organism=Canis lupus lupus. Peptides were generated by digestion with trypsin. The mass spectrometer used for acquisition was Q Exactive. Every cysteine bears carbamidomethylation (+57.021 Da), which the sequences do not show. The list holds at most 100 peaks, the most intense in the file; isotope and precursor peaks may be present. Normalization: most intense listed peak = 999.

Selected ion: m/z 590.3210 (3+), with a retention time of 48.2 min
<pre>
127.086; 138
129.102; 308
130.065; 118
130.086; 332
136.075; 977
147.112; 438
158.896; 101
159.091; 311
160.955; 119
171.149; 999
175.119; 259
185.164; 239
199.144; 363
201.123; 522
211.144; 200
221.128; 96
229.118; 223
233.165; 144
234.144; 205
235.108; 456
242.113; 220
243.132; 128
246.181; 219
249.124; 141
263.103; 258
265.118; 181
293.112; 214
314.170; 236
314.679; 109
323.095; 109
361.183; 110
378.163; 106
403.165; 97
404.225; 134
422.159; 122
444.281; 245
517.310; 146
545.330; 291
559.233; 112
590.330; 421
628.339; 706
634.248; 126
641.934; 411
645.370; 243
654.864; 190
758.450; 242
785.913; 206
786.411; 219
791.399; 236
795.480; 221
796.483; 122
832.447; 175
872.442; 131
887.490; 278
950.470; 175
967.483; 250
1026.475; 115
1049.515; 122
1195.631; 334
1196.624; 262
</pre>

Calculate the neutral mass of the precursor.
The value is 1767.941 Da, the product of (m/z − 1.00728) and 3.

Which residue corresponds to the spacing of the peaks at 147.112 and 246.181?
Here the gap is 99.069, a match for valine (V) with its residue mass of 99.068.

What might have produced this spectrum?
1) VVDFIDEGVHIGLEVK [0.99]

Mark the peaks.
y1-H2O 129.102, y1-NH3 130.086, y1 147.112, a2 171.149, b2 199.144, y2 246.181, b3 314.170, y5 545.330, y12++ 654.864, y14++ 785.913, y14++ isotope 786.411, y7 795.480, y7 isotope 796.483, y11 1195.631, y11 isotope 1196.624

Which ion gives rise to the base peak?
That peak, m/z 171.149, is a2: the first 2 residues (VV), charge 1+, minus CO.

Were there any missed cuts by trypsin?
The peptide contains none.